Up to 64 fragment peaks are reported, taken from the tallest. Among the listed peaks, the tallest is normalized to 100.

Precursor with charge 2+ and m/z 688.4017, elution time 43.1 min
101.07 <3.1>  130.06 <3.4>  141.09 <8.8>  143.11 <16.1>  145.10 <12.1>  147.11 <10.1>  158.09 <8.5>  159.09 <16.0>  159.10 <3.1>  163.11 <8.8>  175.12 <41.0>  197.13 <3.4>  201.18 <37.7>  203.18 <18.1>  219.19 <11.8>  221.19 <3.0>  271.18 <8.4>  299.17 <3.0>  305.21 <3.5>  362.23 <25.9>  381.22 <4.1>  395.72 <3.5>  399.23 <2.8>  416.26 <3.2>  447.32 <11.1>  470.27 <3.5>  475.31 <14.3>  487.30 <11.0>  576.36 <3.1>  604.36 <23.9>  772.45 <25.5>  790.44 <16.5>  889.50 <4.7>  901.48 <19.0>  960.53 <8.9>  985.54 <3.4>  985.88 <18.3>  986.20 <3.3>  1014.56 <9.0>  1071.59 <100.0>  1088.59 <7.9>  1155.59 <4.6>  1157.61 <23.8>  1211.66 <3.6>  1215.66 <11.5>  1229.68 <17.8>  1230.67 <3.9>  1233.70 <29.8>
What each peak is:
175.12	y1
416.26	y3
487.30	y4
772.45	y6
901.48	y7
1014.56	y8
362.23	b1
475.31	b2
604.36	b3
790.44	b4
889.50	b5
960.53	b6
1088.59	b7
158.09	y1-NH3
271.18	y2-NH3
399.23	y3-NH3
470.27	y4-NH3
1071.59	b7-NH3
447.32	a2
576.36	a3
299.17	internal-VAQ
101.07	imm(Q)
159.09	imm(W)
305.21	cleaved tag
Plausible peptides:
* (itraq8)-GLEWVAQIR [high, 99%]
PTMs: an iTRAQ 8-plex tag on the N-terminus
Backbone bonds with an ion: 8 of 8
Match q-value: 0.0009
Neutral mass: 1374.789 Da
Stretches of unproven order: none

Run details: Plasma/serum diluted in PBS, differential centrifugation, ultracentrifugation at 160,000 x g with 0.22 µm filtration to isolate sEVs; trypsin digestion, iTRAQ 8-plex labelling, two-dimensional LC, Q Exactive Orbitrap DDA top 20. Recorded for this sample: organism: Mus musculus; strain: C57BL/6; material: circulating small extracellular vesicles from blood; extract: ultracentrifugation-purified small extracellular vesicles, tryptic peptides; diet: control diet and high fat diet samples mixed (iTRAQ). The proteins were cleaved with trypsin. The instrument in this experiment was Q Exactive.